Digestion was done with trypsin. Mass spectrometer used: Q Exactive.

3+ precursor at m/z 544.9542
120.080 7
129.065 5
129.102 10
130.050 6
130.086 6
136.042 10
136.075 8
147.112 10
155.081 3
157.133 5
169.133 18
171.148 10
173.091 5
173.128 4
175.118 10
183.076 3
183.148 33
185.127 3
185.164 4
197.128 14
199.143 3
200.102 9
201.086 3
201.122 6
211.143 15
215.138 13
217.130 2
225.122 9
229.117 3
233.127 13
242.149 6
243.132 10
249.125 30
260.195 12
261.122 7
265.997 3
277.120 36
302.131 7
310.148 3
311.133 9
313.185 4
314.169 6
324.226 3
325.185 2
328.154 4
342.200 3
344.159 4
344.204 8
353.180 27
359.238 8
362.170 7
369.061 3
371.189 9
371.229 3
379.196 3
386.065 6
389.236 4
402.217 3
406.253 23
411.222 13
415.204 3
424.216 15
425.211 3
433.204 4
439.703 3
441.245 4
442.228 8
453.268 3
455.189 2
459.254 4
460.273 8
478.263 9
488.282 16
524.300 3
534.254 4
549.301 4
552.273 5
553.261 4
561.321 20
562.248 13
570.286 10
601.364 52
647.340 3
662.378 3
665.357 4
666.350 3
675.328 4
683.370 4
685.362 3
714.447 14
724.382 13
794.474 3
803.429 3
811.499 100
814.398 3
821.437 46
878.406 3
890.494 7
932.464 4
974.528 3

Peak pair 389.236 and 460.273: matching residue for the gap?
Observed difference: 71.037. Matching residue: alanine (A). Residue mass: 71.037.

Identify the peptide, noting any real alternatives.
ELQAQLEPYTAELK
Match confidence: confident

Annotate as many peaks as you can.
821.437 y7; 353.180 b3-H2O; 561.321 y5; 424.216 b4-H2O; 411.222 y7^2; 724.382 y6; 215.138 a2; 562.248 internal PYTAE; 260.195 y2; 147.112 y1; 243.132 b2; 129.102 y1-H2O; 570.286 b5; 225.122 b2-H2O; 371.189 b3; 136.075 imm Y; 460.273 y4; 442.228 b4; 302.131 internal TAE; 362.170 internal PYT; 314.169 internal AEL; 130.086 y1-NH3; 552.273 b5-H2O; 675.328 internal PYTAEL; 433.204 internal PYTA; 683.370 b6; 441.245 internal LQAQ; 344.159 internal PYT-H2O; 313.185 internal LQA; 932.464 y8-H2O; 665.357 b6-H2O; 553.261 b5-NH3; 389.236 y3; 803.429 y7-H2O; 402.217 y7-H2O^2; 371.229 y3-H2O

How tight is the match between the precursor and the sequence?
We calculate m/z 544.9542, so the error is +0.1 ppm.